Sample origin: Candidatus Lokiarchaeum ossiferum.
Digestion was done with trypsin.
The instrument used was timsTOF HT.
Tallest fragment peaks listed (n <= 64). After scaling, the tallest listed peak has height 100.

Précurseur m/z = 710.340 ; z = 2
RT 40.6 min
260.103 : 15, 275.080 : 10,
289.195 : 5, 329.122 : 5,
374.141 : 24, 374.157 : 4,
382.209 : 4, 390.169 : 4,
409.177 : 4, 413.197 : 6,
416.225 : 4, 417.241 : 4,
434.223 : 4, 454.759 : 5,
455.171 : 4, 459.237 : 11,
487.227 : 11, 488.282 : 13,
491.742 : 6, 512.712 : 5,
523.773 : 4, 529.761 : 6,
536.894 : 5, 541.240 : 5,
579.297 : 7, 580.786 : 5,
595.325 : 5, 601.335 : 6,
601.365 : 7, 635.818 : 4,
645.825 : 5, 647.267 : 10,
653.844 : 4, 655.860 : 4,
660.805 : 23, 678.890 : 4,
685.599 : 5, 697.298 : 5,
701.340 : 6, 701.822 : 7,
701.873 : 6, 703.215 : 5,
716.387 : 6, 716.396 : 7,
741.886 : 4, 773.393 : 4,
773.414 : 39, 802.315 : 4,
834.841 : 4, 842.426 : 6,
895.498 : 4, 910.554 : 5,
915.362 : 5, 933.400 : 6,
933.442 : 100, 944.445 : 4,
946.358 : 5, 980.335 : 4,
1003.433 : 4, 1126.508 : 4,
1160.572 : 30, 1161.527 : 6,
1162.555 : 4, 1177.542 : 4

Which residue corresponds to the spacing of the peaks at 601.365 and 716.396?
Observed difference: 115.031. Matching residue: aspartate (D). Residue mass: 115.027.

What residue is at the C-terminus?
R = arginine.

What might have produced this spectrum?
{"VC[Carbamidomethyl]NIC[Carbamidomethyl]GDIAEIR": "very high, 99%"}

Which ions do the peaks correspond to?
417.24 y3, 488.28 y4, 601.37 y5, 716.40 y6, 773.41 y7, 933.44 y8, 523.77 y9 2+, 1160.57 y10, 580.79 y10 2+, 660.81 y11 2+, 260.10 b2, 487.23 b4, 647.27 b5, 1003.43 b9, 915.36 b8-NH3, 459.24 a4, 701.34 precursor-H2O 2+, 701.82 precursor-NH3 2+, 275.08 internal C[Carbamidomethyl]N